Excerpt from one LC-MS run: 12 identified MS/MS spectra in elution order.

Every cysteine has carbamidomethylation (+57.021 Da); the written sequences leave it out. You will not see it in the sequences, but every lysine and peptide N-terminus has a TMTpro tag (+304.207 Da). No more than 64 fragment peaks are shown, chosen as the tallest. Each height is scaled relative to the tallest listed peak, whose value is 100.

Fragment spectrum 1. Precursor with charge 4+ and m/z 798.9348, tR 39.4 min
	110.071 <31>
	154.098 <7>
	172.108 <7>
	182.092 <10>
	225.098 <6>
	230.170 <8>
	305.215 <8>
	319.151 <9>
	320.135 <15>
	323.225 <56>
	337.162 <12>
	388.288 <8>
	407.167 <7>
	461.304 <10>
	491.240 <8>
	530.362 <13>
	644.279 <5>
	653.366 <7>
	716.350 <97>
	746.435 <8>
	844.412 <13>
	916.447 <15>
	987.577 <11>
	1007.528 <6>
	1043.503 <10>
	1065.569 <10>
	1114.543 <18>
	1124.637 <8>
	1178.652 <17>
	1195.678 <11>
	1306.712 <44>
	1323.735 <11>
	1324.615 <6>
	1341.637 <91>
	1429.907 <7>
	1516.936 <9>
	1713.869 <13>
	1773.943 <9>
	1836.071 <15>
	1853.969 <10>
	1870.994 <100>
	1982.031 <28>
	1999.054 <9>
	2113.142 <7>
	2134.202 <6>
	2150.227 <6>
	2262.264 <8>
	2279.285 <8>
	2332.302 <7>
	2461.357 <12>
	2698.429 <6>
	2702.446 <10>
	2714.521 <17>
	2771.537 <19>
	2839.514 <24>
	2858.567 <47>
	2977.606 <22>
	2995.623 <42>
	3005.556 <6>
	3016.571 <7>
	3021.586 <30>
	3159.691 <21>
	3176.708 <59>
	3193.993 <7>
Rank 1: QAHSGPTVLQPKPEAQAQPQMQGR
Match probability: 90%
Also possible: none close
Measured neutral mass: 3191.710 Da
Matched peaks:
* 110.071 = immonium H
* 305.215 = cleaved tag
* 491.240 = y4
* 653.366 = b10-H2O++
* 716.350 = y6
* 844.412 = y7
* 1043.503 = y9
* 1065.569 = b8-NH3
* 1114.543 = y10
* 1178.652 = b9-NH3
* 1195.678 = b9
* 1306.712 = b10-NH3
* 1323.735 = b10
* 1836.071 = b12-NH3
* 2150.227 = b15
* 2332.302 = b17-NH3

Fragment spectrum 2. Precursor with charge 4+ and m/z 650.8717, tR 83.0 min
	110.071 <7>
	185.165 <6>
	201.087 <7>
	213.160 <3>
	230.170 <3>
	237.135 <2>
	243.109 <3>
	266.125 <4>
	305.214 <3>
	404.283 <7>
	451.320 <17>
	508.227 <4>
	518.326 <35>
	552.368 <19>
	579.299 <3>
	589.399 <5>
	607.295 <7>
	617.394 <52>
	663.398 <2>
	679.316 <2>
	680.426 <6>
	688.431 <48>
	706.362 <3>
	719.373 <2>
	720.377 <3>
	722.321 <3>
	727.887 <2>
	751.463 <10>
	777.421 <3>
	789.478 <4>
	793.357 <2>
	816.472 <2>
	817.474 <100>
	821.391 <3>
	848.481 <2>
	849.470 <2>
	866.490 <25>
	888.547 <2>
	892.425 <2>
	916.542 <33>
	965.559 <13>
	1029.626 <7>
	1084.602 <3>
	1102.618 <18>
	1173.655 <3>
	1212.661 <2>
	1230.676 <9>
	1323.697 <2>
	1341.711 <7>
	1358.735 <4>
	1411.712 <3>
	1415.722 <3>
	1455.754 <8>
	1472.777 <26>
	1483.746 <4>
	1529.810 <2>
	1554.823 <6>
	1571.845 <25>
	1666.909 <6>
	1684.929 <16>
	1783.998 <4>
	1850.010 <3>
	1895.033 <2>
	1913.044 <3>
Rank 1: VNVAEVLVNQGAHVDAQTK
Match probability: 99%
Also possible: none close
Measured neutral mass: 2599.458 Da
Matched peaks:
* 110.071 = immonium H
* 185.165 = int(VL-CO)
* 201.087 = int(AE)
* 213.160 = int(VL)
* 237.135 = int(HV)
* 243.109 = int(NQ)
* 266.125 = int(GAH)
* 305.214 = cleaved tag
* 404.283 = b1
* 451.320 = y1
* 518.326 = b2
* 552.368 = y2
* 589.399 = a3
* 617.394 = b3
* 663.398 = y3-NH3
* 680.426 = y3
* 688.431 = b4
* 727.887 = y11-H2O++
* 751.463 = y4
* 777.421 = y12-H2O++
* 789.478 = a5
* 817.474 = b5
* 848.481 = y5-H2O
* 849.470 = y5-NH3
* 866.490 = y5
* 888.547 = a6
* 916.542 = b6
* 965.559 = y6
* 1029.626 = b7
* 1084.602 = y7-H2O
* 1102.618 = y7
* 1173.655 = y8
* 1212.661 = y9-H2O
* 1230.676 = y9
* 1341.711 = y10-NH3
* 1358.735 = y10
* 1455.754 = y11-NH3
* 1472.777 = y11
* 1554.823 = y12-NH3
* 1571.845 = y12
* 1666.909 = y13-H2O
* 1684.929 = y13
* 1783.998 = y14
* 1850.010 = b15
* 1895.033 = y15-H2O
* 1913.044 = y15

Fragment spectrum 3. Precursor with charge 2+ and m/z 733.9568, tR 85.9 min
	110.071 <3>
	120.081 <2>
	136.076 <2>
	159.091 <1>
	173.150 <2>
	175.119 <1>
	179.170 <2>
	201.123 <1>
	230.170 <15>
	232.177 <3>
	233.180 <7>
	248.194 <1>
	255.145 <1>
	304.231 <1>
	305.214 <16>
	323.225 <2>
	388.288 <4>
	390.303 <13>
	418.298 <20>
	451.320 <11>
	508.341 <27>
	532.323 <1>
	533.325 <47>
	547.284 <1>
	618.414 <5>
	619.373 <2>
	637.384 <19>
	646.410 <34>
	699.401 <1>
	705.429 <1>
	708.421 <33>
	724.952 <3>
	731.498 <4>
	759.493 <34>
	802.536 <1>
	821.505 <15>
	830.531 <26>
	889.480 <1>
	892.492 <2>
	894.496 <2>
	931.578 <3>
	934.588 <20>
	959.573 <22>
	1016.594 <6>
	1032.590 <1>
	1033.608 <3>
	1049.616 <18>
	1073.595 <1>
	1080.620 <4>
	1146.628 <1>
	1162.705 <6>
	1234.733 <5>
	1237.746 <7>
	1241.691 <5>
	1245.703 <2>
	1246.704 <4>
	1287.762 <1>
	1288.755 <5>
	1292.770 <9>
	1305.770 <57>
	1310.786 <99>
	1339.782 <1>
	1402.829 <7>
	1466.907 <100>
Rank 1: IDLLAEGK
Match probability: 99%
Also possible: none close
Measured neutral mass: 1465.899 Da
Matched peaks:
* 305.214 = cleaved tag
* 390.303 = a1
* 418.298 = b1
* 451.320 = y1
* 508.341 = y2
* 533.325 = b2
* 618.414 = a3
* 619.373 = y3-H2O
* 637.384 = y3
* 646.410 = b3
* 708.421 = y4
* 724.952 = precursor-H2O++
* 731.498 = a4
* 759.493 = b4
* 802.536 = a5
* 821.505 = y5
* 830.531 = b5
* 931.578 = a6
* 934.588 = y6
* 959.573 = b6
* 1016.594 = b7
* 1032.590 = y7-NH3
* 1049.616 = y7
* 1466.907 = precursor

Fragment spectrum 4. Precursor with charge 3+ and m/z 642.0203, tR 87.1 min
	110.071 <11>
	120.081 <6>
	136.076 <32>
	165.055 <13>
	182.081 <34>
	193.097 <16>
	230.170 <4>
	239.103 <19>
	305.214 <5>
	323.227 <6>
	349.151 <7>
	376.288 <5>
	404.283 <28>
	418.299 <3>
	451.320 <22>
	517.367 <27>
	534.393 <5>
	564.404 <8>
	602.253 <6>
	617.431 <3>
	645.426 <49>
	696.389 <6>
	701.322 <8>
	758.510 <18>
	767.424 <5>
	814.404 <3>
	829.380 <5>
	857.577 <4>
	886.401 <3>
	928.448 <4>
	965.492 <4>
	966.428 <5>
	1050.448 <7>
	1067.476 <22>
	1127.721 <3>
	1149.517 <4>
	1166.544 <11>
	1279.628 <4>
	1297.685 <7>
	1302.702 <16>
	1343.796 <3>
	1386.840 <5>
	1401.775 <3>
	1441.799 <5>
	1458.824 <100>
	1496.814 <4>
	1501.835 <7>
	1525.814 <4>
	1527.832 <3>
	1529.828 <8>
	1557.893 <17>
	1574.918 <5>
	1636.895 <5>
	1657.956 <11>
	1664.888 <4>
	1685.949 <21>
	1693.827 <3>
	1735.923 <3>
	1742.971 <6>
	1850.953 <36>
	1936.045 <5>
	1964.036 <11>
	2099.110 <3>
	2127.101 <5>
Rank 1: GIAVIVTGQGEQYER
Match probability: 90%
Also possible: none close
Measured neutral mass: 1923.039 Da
Matched peaks:
* 136.076 = immonium Y
* 305.214 = cleaved tag
* 617.431 = a4
* 645.426 = b4
* 758.510 = b5
* 857.577 = b6
* 966.428 = y8
* 1050.448 = y9-NH3
* 1067.476 = y9
* 1149.517 = y10-NH3
* 1166.544 = y10
* 1279.628 = y11

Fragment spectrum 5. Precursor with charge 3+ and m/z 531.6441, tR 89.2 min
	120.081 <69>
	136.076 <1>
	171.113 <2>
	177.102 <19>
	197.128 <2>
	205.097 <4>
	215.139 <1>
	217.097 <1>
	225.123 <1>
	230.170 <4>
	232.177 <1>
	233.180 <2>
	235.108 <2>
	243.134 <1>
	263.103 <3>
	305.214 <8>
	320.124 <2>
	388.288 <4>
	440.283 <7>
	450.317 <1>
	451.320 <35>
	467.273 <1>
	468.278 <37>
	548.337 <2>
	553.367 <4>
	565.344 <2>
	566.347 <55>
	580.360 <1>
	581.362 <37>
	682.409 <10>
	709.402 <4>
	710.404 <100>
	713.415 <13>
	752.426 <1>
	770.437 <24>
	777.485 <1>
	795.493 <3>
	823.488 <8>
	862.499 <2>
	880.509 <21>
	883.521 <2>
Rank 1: YIEIGFDK
Match probability: 99%
Also possible: none close
Measured neutral mass: 1591.910 Da
Matched peaks:
* 120.081 = immonium F
* 136.076 = immonium Y
* 171.113 = int(IG)
* 177.102 = int(GF-CO)
* 205.097 = int(GF)
* 215.139 = int(IE-CO)
* 225.123 = int(IE-H2O)
* 235.108 = int(FD-CO)
* 243.134 = int(IE)
* 263.103 = int(FD)
* 305.214 = cleaved tag
* 320.124 = int(GFD)
* 440.283 = a1
* 451.320 = y1
* 468.278 = b1
* 548.337 = y2-H2O
* 553.367 = a2
* 566.347 = y2
* 581.362 = b2
* 682.409 = a3
* 710.404 = b3
* 713.415 = y3
* 752.426 = y4-H2O
* 770.437 = y4
* 795.493 = a4
* 823.488 = b4
* 862.499 = b5-H2O
* 880.509 = b5
* 883.521 = y5

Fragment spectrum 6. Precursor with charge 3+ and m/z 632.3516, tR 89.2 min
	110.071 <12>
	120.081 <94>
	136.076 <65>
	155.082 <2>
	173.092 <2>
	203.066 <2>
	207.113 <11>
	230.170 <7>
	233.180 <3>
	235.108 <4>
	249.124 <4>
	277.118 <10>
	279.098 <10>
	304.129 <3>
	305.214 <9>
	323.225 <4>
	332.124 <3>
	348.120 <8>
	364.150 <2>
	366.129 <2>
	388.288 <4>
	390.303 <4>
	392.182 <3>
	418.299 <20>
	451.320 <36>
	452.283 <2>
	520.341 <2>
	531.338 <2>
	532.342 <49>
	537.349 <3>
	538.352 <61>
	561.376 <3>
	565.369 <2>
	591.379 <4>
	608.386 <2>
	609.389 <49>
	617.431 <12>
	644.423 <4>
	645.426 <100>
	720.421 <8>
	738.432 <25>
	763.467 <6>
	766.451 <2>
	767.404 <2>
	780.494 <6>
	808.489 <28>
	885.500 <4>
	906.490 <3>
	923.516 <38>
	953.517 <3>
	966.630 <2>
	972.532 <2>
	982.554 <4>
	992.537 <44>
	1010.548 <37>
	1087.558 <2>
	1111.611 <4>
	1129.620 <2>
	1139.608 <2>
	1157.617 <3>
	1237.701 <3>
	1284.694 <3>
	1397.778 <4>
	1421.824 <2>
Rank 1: INLYDSFEASK
Match probability: 99%
Also possible: none close
Measured neutral mass: 1894.033 Da
Matched peaks:
* 120.081 = immonium F
* 136.076 = immonium Y
* 203.066 = int(DS)
* 207.113 = int(SF-CO)
* 235.108 = int(SF)
* 249.124 = int(FE-CO)
* 277.118 = int(FE)
* 279.098 = int(YD)
* 305.214 = cleaved tag
* 348.120 = int(YDS-H2O)
* 364.150 = int(SFE)
* 366.129 = int(YDS)
* 390.303 = a1
* 392.182 = int(LYD)
* 418.299 = b1
* 451.320 = y1
* 520.341 = y2-H2O
* 532.342 = b2
* 538.352 = y2
* 591.379 = y3-H2O
* 609.389 = y3
* 617.431 = a3
* 645.426 = b3
* 720.421 = y4-H2O
* 738.432 = y4
* 780.494 = a4
* 808.489 = b4
* 885.500 = y5
* 906.490 = b5-NH3
* 923.516 = b5
* 972.532 = y6
* 982.554 = a6
* 992.537 = b6-H2O
* 1010.548 = b6
* 1087.558 = y7
* 1129.620 = a7
* 1139.608 = b7-H2O
* 1157.617 = b7

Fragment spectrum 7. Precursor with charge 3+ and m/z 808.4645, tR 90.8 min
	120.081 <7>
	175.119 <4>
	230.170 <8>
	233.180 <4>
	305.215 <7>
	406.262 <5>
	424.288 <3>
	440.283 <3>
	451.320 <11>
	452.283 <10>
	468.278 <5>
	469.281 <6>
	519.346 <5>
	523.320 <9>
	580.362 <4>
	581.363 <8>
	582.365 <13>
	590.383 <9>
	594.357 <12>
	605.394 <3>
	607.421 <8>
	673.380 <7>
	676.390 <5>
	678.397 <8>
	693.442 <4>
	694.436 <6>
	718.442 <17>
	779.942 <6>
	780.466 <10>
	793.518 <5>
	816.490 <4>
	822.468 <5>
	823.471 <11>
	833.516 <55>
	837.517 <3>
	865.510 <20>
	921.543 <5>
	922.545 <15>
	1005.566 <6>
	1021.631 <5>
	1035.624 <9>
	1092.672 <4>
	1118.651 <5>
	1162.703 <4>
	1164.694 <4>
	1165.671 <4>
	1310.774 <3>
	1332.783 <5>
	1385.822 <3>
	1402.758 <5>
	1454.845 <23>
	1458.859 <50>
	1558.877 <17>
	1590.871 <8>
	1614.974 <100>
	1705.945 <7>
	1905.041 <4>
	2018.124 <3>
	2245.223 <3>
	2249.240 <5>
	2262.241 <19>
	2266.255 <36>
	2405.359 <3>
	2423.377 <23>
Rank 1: TLAQFPETLLGDPEKR
Match probability: 99%
Also possible: none close
Measured neutral mass: 2422.372 Da
Matched peaks:
* 120.081 = immonium F
* 175.119 = y1
* 305.215 = cleaved tag
* 406.262 = b1
* 519.346 = b2
* 590.383 = b3
* 607.421 = y2
* 673.380 = y15+++
* 718.442 = b4
* 779.942 = y11++
* 816.490 = y4-NH3
* 833.516 = y4
* 837.517 = a5
* 865.510 = b5
* 1005.566 = y6
* 1118.651 = y7
* 1332.783 = y9
* 1558.877 = y11
* 1590.871 = b12
* 1705.945 = y12
* 1905.041 = y14
* 2018.124 = y15
* 2423.377 = precursor

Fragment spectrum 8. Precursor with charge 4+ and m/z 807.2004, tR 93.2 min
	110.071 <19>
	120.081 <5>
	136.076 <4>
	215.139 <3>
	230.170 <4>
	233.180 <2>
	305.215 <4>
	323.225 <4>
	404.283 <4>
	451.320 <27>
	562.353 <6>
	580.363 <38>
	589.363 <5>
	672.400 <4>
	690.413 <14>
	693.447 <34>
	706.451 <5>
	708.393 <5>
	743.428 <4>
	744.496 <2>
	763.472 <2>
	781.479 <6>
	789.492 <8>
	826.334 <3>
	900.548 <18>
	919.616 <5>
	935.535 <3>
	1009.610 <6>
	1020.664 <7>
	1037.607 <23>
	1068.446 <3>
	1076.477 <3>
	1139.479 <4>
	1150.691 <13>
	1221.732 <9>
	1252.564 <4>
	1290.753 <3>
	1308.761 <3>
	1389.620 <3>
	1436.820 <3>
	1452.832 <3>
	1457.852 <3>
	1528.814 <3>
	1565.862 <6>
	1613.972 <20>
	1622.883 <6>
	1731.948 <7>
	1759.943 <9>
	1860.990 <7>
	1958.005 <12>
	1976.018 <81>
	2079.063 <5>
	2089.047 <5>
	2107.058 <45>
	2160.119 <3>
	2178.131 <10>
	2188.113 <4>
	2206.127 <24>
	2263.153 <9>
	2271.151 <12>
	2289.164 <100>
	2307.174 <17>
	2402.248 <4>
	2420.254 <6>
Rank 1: QGVTPLHLASQEGHTDMVTLLLEK
Match probability: 99%
Also possible: none close
Measured neutral mass: 3224.772 Da
Matched peaks:
* 110.071 = immonium H
* 215.139 = int(TL)
* 305.215 = cleaved tag
* 451.320 = y1
* 562.353 = y2-H2O
* 580.363 = y2
* 589.363 = b3
* 672.400 = b4-H2O
* 690.413 = b4
* 693.447 = y3
* 900.548 = b6
* 919.616 = y5
* 1009.610 = a7
* 1020.664 = y6
* 1037.607 = b7
* 1150.691 = b8
* 1221.732 = b9
* 1290.753 = b10-H2O
* 1308.761 = b10
* 1436.820 = b11
* 1565.862 = b12
* 1622.883 = b13
* 1731.948 = a14
* 1759.943 = b14
* 1860.990 = b15
* 1958.005 = b16-H2O
* 1976.018 = b16
* 2079.063 = a17
* 2089.047 = b17-H2O
* 2107.058 = b17
* 2178.131 = a18
* 2188.113 = b18-H2O
* 2206.127 = b18
* 2289.164 = b19-H2O
* 2307.174 = b19
* 2402.248 = b20-H2O
* 2420.254 = b20

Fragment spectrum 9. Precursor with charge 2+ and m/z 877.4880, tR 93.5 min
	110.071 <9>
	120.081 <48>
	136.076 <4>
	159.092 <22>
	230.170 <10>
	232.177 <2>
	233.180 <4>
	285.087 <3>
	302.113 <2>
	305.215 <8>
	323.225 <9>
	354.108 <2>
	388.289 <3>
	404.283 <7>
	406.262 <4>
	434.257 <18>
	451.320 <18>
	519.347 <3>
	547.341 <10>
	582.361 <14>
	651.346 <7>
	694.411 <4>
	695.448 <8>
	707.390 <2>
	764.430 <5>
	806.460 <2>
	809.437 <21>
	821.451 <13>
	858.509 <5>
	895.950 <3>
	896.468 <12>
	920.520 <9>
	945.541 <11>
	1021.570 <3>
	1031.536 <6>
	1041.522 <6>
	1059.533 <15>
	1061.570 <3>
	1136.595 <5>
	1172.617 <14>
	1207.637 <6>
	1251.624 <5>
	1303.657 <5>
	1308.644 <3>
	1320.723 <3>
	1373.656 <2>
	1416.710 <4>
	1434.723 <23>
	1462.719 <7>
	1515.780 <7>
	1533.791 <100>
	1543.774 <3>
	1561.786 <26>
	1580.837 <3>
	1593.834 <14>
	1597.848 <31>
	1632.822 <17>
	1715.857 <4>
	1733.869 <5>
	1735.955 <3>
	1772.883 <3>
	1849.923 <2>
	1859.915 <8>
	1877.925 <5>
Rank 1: EIFDSYIMK
Match probability: 99%
Also possible: none close
Measured neutral mass: 1752.961 Da
Matched peaks:
* 120.081 = immonium F
* 136.076 = immonium Y
* 305.215 = cleaved tag
* 406.262 = a1
* 434.257 = b1
* 451.320 = y1
* 519.347 = a2
* 547.341 = b2
* 582.361 = y2
* 694.411 = b3
* 695.448 = y3
* 809.437 = b4
* 858.509 = y4
* 896.468 = b5
* 945.541 = y5
* 1031.536 = a6
* 1041.522 = b6-H2O
* 1059.533 = b6
* 1172.617 = b7
* 1207.637 = y7
* 1303.657 = b8
* 1320.723 = y8

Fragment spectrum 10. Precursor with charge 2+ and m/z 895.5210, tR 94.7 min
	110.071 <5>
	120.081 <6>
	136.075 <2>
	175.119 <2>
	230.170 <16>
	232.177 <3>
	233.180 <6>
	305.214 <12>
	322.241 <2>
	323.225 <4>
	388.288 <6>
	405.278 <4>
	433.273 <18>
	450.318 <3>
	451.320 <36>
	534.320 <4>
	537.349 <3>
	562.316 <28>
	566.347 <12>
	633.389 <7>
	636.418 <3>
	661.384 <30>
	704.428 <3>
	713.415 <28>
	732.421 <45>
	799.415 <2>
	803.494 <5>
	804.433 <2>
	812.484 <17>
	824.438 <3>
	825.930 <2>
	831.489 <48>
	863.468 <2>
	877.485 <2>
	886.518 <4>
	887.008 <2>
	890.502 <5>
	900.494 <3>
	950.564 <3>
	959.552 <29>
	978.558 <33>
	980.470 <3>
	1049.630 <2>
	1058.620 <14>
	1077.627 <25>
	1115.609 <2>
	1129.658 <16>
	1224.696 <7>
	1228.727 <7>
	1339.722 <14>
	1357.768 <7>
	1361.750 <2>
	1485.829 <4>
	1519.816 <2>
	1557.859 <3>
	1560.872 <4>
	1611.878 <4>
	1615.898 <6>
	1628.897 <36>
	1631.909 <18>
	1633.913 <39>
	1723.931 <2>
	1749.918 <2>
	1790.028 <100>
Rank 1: QEVAVFVFDK
Match probability: 99%
Also possible: none close
Measured neutral mass: 1789.027 Da
Matched peaks:
* 120.081 = immonium F
* 305.214 = cleaved tag
* 405.278 = a1
* 433.273 = b1
* 451.320 = y1
* 534.320 = a2
* 562.316 = b2
* 566.347 = y2
* 633.389 = a3
* 661.384 = b3
* 704.428 = a4
* 713.415 = y3
* 732.421 = b4
* 803.494 = a5
* 812.484 = y4
* 831.489 = b5
* 886.518 = precursor-H2O++
* 887.008 = precursor-NH3++
* 950.564 = a6
* 959.552 = y5
* 978.558 = b6
* 1049.630 = a7
* 1058.620 = y6
* 1077.627 = b7
* 1129.658 = y7
* 1224.696 = b8
* 1228.727 = y8
* 1339.722 = b9
* 1357.768 = y9
* 1790.028 = precursor

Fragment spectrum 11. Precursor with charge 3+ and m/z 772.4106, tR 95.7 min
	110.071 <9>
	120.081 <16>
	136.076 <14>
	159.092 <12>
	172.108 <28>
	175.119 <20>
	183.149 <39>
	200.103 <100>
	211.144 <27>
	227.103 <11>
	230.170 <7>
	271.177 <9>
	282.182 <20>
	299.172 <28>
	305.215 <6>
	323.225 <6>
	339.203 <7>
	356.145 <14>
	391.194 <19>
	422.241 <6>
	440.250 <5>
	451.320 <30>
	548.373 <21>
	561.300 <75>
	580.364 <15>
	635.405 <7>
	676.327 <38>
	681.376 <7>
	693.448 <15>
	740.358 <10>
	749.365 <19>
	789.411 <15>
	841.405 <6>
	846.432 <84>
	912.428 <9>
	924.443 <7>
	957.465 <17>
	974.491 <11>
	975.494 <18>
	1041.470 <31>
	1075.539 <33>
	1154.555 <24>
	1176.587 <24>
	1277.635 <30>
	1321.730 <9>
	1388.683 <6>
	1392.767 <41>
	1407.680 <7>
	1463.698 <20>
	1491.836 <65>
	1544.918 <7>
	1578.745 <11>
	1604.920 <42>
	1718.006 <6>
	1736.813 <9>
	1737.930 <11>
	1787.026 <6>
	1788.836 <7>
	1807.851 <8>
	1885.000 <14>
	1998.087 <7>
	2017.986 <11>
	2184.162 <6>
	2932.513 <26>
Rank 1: EAEDYELPEEILEK
Match probability: 90%
Also possible: none close
Measured neutral mass: 2314.210 Da
Matched peaks:
* 136.076 = immonium Y
* 305.215 = cleaved tag
* 451.320 = y1
* 561.300 = y11+++
* 580.364 = y2
* 693.448 = y3
* 749.365 = b4
* 912.428 = b5
* 1041.470 = b6
* 1154.555 = b7

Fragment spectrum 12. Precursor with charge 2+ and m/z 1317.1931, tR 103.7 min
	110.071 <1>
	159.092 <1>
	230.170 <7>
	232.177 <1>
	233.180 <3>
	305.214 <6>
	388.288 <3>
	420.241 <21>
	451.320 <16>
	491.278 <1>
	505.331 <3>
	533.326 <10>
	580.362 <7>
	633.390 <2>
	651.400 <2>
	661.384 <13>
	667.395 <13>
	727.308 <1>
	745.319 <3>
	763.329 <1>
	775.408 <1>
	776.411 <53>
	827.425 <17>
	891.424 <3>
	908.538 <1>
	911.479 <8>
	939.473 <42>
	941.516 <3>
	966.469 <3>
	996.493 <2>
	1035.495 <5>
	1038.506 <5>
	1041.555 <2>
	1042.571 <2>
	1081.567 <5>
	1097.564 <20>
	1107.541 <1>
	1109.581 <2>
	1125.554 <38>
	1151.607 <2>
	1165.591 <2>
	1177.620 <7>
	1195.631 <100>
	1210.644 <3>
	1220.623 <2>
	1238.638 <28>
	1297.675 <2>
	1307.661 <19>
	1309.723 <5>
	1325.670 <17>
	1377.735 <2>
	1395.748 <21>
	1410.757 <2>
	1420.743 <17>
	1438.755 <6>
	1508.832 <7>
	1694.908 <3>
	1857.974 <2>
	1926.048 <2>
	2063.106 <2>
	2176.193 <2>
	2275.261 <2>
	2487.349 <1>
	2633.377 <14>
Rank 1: DIQDYWISLPGTLCSEK
Match probability: 99%
Also possible: none close
Measured neutral mass: 2632.372 Da
Matched peaks:
* 159.092 = immonium W
* 305.214 = cleaved tag
* 420.241 = b1
* 451.320 = y1
* 505.331 = a2
* 533.326 = b2
* 580.362 = y2
* 633.390 = a3
* 661.384 = b3
* 667.395 = y3
* 776.411 = b4
* 827.425 = y4
* 911.479 = a5
* 939.473 = b5
* 1041.555 = y6
* 1097.564 = a6
* 1107.541 = b6-H2O
* 1125.554 = b6
* 1177.620 = y8-H2O
* 1195.631 = y8
* 1210.644 = a7
* 1220.623 = b7-H2O
* 1238.638 = b7
* 1297.675 = a8
* 1307.661 = b8-H2O
* 1325.670 = b8
* 1377.735 = y10-H2O
* 1395.748 = y10
* 1410.757 = a9
* 1420.743 = b9-H2O
* 1438.755 = b9
* 1508.832 = y11
* 1694.908 = y12
* 1857.974 = y13
* 2633.377 = precursor

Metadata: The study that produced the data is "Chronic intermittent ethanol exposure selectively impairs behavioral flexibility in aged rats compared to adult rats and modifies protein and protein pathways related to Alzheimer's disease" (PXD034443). The biological source of the sample is Rattus norvegicus. The proteins had been digested by trypsin. Instrument for these spectra: Q Exactive HF.